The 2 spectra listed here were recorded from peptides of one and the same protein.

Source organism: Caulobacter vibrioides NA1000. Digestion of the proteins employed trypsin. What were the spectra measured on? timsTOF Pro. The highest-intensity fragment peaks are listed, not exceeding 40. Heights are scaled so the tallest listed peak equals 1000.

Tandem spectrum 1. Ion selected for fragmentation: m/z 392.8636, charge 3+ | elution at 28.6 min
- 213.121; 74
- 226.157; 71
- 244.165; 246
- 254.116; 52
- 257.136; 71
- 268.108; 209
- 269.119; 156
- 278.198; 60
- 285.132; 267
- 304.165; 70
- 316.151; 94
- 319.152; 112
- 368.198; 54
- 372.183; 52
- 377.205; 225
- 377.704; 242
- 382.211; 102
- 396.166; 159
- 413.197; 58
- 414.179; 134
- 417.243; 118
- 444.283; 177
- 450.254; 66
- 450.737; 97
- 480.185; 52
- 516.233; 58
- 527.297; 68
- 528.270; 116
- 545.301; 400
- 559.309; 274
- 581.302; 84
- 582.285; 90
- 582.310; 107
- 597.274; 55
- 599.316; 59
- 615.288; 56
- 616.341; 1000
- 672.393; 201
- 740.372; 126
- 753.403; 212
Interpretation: FEFHAQIER
Certainty: 99%
Next best: n/a
Annotation:
285.13 → internal FH
304.17 → y2
368.20 → y6-H2O^2
377.21 → y6^2
396.17 → internal EFH-H2O
414.18 → internal EFH
417.24 → y3
450.74 → y7^2
527.30 → y4-H2O
528.27 → y4-NH3
545.30 → y4
599.32 → y5-NH3
616.34 → y5
753.40 → y6

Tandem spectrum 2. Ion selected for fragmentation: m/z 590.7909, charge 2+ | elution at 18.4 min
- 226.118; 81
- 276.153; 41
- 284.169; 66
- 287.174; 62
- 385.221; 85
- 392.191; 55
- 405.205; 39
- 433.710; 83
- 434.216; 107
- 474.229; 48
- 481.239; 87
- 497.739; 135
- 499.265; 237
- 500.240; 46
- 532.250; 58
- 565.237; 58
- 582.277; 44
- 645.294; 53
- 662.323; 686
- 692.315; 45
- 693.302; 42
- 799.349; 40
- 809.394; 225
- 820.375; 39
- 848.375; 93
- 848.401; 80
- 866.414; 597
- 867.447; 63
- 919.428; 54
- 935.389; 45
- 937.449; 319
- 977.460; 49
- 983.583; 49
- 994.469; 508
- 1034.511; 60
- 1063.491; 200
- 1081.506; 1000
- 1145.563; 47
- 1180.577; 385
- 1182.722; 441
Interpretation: VSGAGFYNTHK
Certainty: 99%
Next best: n/a
Annotation:
226.12 → b3-H2O
284.17 → y2
385.22 → y3
405.21 → y6^2
433.71 → y7^2
497.74 → y9^2
499.27 → y4
532.25 → y10-H2O^2
582.28 → precursor-NH3^2
645.29 → y5-NH3
662.32 → y5
809.39 → y6
848.40 → y7-H2O
866.41 → y7
919.43 → y8-H2O
937.45 → y8
977.46 → y9-NH3
994.47 → y9
1063.49 → y10-H2O
1081.51 → y10
1180.58 → precursor

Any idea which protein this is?
site-specific DNA-methyltransferase (adenine-specific) (CCNA_00656, A0A0H3C6A9).

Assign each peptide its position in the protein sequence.
VSGAGFYNTHK (71-81), FEFHAQIER (116-124).

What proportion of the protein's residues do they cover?
3% of the sequence (20 out of 611 residues).